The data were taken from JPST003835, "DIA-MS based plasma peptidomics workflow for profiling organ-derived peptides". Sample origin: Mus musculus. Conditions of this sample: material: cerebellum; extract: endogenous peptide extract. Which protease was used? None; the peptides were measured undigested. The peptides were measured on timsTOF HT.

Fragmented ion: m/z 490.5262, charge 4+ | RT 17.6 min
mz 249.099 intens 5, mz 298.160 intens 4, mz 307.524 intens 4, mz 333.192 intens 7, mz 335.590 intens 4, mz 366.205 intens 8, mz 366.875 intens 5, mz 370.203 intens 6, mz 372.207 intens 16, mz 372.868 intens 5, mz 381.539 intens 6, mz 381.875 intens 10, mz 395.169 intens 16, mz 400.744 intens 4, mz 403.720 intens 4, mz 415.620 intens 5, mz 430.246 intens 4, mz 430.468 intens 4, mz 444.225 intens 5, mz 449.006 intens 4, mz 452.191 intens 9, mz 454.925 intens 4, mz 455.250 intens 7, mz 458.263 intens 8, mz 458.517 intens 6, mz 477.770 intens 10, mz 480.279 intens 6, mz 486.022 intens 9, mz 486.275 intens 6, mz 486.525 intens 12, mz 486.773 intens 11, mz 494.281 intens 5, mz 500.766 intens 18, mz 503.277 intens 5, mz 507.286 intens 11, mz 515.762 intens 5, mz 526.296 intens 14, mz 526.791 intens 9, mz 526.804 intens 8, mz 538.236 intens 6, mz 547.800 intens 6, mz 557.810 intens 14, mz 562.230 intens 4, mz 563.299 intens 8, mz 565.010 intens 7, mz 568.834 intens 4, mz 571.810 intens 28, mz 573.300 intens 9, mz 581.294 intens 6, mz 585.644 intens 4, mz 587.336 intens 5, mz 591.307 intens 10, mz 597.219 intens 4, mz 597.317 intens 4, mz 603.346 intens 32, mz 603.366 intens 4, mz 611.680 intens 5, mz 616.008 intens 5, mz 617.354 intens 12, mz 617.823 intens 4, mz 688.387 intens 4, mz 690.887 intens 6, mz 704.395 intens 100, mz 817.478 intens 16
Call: [Acetyl]-SHQGKKSIPHITSDRLL
Match probability: 90%
Alternatives: -
Modifications: acetylation on the N-terminus; Backbone bonds with an ion: 8 of 16; From protein: Dihydropyrimidinase-related protein 1 (Crmp1, P97427); Observed mass: 1958.076 Da
Matched peaks:
- y6, 704.395
- y5, 603.346
- b10²⁺, 571.810
- y7, 817.478
- b3, 395.169
- y9²⁺, 526.296
- precursor-NH3⁴⁺+i, 486.525
- y11-H2O²⁺, 617.354
- precursor-NH3⁴⁺+2i, 486.773
- y8²⁺, 477.770
- precursor-H2O⁴⁺, 486.022
- b4, 452.191
- b10-NH3²⁺, 563.299
- y16⁴⁺, 458.263
- precursor-NH3⁴⁺, 486.275
- b10³⁺, 381.539
- y16⁴⁺+i, 458.517
- b9²⁺, 503.277
- b9-H2O²⁺, 494.281
- b2-H2O, 249.099